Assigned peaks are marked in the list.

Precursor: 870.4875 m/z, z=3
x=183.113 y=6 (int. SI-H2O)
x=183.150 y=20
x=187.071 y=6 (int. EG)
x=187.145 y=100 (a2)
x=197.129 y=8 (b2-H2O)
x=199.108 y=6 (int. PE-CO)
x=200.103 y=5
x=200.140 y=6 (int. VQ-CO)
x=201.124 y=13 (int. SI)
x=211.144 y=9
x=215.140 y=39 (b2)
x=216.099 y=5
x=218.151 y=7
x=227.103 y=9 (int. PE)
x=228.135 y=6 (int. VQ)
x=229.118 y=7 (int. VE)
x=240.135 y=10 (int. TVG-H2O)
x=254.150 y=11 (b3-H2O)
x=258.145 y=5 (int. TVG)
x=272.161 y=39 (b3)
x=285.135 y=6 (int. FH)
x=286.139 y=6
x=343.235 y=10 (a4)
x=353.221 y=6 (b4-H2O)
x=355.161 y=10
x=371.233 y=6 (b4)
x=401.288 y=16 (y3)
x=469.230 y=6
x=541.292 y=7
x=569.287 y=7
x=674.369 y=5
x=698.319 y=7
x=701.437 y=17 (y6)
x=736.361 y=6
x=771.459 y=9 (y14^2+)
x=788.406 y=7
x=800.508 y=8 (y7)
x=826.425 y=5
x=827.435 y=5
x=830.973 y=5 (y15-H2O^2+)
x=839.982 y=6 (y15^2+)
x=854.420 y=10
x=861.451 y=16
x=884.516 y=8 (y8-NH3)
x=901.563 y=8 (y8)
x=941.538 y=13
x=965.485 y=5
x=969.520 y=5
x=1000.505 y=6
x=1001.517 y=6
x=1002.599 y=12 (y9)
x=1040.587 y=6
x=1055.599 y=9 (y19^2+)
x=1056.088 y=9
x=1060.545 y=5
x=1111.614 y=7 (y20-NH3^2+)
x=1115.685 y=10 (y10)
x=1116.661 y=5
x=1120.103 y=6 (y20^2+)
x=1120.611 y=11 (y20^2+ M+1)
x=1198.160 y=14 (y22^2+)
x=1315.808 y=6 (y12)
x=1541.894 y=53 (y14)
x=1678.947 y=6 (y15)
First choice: TLGVEGVQFHPESILTTVGKDLLR
Reliability: near certain, 99%
Chemical formula: C117H193N31O36; Theoretical neutral mass: 2608.4225 Da; Precursor error: +7.0 ppm; Intensity explained: 71%; Source protein: Aminodeoxychorismate synthase, subunit II (pabA, A0A0K2GDM0); Taxon: Nitrospira moscoviensis; Neutral mass: 2608.441 Da

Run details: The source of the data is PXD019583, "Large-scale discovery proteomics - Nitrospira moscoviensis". The sample was taken from Nitrospira moscoviensis. Experimental condition: strain: M-1; genome: NZ_CP011801.1; material: cells; medium: NOB mineral salts medium with nitrite; setting: membrane bioreactor, steady state; extract: membrane protein fraction (DDM solubilised). The proteins were cleaved with trypsin. Instrument = Q Exactive.